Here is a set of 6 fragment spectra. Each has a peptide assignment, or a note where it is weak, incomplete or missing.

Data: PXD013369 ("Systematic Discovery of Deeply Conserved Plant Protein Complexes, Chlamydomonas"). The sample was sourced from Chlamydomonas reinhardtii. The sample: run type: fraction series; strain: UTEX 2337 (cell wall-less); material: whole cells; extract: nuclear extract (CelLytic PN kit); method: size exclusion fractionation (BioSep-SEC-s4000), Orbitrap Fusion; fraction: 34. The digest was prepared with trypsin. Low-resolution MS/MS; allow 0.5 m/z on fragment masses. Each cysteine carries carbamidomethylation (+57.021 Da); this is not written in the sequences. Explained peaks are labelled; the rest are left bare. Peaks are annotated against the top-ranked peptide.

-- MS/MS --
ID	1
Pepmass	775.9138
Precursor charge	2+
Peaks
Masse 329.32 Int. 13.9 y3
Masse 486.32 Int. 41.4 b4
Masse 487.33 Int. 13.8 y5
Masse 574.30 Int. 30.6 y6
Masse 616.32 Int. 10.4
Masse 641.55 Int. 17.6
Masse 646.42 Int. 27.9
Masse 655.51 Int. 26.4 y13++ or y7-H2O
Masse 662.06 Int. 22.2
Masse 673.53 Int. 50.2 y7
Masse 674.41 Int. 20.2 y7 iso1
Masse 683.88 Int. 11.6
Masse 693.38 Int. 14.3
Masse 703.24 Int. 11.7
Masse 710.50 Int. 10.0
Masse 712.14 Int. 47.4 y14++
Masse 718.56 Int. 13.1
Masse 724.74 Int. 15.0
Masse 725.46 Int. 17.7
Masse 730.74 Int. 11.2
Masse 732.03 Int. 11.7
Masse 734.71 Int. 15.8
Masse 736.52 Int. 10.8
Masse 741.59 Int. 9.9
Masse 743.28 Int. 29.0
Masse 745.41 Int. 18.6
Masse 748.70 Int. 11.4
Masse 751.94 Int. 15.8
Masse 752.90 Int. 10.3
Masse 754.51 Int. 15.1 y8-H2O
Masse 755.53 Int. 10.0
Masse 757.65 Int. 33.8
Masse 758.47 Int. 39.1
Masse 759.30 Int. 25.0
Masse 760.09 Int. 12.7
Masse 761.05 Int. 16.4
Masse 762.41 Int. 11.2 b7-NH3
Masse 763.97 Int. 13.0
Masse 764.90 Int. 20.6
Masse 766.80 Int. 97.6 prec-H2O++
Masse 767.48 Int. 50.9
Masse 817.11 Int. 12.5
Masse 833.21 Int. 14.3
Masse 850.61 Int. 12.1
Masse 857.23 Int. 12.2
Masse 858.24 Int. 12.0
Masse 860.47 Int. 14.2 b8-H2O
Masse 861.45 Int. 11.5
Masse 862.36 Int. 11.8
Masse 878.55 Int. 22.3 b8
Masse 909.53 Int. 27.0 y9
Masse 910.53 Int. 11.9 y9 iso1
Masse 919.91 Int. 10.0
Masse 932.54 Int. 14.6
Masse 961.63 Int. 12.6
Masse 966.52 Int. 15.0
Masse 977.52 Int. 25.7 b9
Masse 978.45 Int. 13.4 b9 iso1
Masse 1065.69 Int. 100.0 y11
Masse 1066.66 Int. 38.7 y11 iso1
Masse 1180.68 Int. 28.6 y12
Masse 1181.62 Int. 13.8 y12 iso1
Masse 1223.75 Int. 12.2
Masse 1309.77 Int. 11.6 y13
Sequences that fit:
1. KLEN(+0.98)GVHVVSGTPGR, 0.98
From protein: RNA helicase (CHLRE_03g199647v5, A0A2K3DZM1)
Position in protein: 140-154

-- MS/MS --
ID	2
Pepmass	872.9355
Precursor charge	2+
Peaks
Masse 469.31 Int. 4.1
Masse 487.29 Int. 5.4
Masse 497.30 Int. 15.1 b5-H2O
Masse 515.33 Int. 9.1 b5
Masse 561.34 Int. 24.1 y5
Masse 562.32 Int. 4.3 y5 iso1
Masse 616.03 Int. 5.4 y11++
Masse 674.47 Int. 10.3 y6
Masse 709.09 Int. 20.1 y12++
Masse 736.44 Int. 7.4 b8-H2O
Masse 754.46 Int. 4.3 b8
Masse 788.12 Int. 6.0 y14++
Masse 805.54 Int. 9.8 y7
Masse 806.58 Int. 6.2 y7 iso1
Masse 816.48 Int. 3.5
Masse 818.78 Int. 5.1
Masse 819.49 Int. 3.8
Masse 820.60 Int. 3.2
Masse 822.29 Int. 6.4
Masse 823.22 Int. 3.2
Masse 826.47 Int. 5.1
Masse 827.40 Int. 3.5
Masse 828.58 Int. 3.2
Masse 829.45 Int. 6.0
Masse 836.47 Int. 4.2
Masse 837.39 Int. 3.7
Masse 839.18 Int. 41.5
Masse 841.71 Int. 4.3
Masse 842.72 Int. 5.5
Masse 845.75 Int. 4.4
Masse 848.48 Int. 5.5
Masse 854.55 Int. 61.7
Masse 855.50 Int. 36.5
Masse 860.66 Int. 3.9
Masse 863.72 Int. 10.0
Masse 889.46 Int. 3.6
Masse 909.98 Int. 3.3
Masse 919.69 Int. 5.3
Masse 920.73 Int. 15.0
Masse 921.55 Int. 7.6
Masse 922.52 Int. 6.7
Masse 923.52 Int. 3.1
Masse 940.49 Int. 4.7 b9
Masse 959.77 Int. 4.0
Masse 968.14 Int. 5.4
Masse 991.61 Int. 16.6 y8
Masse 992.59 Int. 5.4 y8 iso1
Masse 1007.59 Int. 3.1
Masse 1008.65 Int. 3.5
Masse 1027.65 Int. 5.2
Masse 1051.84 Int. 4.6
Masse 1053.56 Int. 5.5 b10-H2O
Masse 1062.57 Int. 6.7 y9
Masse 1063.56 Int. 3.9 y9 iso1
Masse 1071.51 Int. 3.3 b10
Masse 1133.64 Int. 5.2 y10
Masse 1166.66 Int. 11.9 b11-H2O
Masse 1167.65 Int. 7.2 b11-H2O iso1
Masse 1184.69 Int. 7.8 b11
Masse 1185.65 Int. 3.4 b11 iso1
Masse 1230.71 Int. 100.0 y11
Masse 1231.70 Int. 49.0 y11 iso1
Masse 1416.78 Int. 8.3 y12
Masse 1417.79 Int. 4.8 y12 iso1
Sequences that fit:
1. VAGTWPAAWMLPTTDK, 0.99
From protein: GH16 domain-containing protein (CHLRE_02g115950v5, A0A2K3E3A1)
Position in protein: 158-173

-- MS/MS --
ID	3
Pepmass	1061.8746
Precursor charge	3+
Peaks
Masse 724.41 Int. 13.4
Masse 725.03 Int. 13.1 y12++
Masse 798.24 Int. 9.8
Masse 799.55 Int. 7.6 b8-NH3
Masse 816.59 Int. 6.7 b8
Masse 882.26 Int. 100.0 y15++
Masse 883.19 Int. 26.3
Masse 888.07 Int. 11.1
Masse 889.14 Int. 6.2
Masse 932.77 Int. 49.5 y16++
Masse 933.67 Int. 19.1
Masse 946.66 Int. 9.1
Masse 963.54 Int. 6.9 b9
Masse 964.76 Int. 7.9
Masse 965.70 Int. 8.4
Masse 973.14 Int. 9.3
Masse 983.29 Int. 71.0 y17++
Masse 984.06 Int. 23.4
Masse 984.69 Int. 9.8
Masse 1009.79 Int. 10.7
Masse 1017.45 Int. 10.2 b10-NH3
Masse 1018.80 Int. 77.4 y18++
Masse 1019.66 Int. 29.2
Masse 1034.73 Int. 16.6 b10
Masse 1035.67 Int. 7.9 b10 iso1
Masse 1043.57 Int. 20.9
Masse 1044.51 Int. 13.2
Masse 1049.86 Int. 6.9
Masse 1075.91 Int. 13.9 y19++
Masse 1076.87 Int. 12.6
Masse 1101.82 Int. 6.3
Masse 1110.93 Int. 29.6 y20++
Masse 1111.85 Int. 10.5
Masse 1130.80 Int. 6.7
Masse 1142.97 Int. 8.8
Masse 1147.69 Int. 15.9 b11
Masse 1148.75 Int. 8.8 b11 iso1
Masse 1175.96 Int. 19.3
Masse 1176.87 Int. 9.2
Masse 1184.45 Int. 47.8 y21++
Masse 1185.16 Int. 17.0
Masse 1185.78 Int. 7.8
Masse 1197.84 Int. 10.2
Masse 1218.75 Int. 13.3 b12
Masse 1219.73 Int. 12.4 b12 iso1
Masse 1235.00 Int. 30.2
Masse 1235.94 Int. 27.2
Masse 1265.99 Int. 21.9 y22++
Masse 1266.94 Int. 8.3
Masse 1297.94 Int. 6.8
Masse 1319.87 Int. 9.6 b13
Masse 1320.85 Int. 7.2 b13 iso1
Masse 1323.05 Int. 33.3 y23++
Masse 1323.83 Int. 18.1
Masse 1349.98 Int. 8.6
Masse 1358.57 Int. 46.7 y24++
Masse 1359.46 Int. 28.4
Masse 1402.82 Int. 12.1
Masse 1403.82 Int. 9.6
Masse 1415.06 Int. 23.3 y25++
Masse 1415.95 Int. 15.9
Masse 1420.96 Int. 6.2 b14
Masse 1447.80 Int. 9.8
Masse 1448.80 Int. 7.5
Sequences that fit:
1. AVALLANYFALATTPAFPGQ(+0.98)AYHYDVEIR, 0.80
2. AVALLANYFALATTPAFPGQAYHYDVEIR via the M+1 peak, 0.10
The 1 Da shift has two readings: isotope or deamidation.

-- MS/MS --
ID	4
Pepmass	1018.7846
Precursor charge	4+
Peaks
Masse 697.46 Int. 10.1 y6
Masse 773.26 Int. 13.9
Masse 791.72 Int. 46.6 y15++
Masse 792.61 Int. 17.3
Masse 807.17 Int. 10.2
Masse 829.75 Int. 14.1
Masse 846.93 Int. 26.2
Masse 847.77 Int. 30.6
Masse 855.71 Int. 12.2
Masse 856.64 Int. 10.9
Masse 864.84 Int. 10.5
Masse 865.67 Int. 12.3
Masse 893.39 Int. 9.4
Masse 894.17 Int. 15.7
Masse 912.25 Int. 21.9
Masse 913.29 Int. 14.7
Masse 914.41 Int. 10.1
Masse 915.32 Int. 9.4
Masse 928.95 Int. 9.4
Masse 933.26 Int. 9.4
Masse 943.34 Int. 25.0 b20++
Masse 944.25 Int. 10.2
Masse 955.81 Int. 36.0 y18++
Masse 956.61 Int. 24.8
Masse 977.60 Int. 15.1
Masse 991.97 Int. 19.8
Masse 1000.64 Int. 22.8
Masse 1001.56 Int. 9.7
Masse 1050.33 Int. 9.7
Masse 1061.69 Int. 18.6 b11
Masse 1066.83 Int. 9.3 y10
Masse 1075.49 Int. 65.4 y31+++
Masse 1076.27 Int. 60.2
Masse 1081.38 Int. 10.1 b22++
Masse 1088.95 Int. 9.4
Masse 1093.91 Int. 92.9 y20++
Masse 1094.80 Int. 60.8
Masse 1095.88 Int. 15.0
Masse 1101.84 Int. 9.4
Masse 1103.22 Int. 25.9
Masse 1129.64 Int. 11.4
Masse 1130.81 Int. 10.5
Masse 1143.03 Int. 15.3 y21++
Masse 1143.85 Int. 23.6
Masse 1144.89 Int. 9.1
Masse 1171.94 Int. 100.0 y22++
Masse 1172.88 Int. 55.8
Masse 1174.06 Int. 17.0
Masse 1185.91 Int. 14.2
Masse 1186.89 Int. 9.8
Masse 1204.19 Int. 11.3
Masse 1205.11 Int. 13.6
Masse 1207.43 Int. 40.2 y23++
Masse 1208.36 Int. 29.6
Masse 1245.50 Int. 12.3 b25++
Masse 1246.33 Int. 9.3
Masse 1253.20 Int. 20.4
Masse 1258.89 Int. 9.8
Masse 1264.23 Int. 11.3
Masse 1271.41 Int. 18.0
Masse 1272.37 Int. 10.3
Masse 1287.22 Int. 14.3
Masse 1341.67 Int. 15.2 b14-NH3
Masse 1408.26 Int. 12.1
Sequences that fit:
1. GSAVFSVAKVDPVTGEIAGVFESIQPSDTDLGAKPPKDIK via the M+2 peak, 0.85

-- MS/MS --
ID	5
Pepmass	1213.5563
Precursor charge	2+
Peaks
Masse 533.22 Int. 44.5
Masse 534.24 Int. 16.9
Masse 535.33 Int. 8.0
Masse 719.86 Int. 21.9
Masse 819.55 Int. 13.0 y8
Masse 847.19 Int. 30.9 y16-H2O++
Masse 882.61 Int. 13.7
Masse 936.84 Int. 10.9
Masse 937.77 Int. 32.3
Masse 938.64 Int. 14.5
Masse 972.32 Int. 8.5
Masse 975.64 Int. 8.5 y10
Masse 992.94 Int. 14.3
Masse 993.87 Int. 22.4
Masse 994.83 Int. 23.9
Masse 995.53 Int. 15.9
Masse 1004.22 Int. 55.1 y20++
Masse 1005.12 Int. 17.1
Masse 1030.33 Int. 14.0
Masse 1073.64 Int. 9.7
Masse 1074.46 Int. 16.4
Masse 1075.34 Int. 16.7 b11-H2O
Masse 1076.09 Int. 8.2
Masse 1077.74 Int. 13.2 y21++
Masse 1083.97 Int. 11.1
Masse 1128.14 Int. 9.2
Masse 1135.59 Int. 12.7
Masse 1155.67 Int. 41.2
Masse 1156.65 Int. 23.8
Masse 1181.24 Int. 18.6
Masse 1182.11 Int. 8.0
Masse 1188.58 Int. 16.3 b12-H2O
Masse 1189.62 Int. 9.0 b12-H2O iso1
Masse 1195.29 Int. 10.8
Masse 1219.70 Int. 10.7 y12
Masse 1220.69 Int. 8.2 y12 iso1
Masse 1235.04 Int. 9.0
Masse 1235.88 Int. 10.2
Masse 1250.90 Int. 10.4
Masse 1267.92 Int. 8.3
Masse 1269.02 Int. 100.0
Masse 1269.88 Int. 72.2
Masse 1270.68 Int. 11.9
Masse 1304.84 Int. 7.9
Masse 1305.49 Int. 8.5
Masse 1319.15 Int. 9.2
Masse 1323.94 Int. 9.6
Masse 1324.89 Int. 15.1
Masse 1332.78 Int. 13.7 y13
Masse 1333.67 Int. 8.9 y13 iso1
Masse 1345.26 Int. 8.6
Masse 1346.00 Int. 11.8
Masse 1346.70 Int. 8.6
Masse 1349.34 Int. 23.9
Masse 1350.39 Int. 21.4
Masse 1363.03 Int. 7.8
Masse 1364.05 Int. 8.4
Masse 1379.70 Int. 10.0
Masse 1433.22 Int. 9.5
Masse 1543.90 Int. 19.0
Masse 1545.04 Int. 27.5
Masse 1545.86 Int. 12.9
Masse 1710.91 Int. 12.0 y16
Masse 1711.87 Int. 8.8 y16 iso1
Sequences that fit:
1. VGDFPGAASCMLPM(+15.99)GVTSENVAAK via the M+1 peak, 0.80

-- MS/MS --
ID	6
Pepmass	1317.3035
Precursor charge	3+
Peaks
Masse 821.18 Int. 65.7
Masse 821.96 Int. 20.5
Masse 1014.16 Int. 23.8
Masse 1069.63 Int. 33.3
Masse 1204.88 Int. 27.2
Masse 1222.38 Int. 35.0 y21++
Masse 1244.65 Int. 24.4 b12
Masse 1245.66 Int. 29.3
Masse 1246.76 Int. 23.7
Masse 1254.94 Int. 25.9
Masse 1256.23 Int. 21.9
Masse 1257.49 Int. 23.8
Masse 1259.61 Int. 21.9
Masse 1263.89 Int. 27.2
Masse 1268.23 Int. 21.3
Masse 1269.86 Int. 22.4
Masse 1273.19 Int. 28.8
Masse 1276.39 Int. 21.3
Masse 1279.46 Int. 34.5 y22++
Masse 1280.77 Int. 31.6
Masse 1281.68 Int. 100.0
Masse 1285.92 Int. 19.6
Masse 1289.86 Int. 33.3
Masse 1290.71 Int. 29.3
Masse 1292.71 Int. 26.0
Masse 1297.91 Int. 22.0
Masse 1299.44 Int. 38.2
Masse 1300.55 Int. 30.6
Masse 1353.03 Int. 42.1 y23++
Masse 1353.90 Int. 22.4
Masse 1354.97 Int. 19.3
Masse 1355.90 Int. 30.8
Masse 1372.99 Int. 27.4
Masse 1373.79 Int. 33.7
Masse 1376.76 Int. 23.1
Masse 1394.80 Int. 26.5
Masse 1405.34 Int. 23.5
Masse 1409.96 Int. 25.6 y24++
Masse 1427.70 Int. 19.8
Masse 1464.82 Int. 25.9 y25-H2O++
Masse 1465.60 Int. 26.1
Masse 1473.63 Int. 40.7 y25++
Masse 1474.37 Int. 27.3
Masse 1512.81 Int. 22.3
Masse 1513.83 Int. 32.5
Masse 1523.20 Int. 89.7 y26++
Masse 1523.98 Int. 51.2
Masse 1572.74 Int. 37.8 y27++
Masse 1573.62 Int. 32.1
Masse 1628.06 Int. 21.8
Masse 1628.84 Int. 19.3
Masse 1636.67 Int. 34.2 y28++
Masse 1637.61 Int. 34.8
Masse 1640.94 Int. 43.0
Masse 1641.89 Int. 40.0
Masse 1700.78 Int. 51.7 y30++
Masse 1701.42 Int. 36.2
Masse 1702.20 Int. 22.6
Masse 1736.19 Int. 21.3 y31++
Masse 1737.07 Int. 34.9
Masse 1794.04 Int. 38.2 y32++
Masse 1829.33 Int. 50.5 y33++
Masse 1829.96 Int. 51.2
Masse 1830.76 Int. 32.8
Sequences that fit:
1. YQADAGAQVVQIFDSWASELQPQ(+0.98)DFDVFSGPYIKK via the M+1 peak, 0.45
2. YQADAGAQVVQIFDSWASELQ(+0.98)PQDFDVFSGPYIKK via the M+1 peak, 0.45
From protein: Uroporphyrinogen decarboxylase (CHLRE_11g467700v5, A8JC21)
Position in protein: 234-268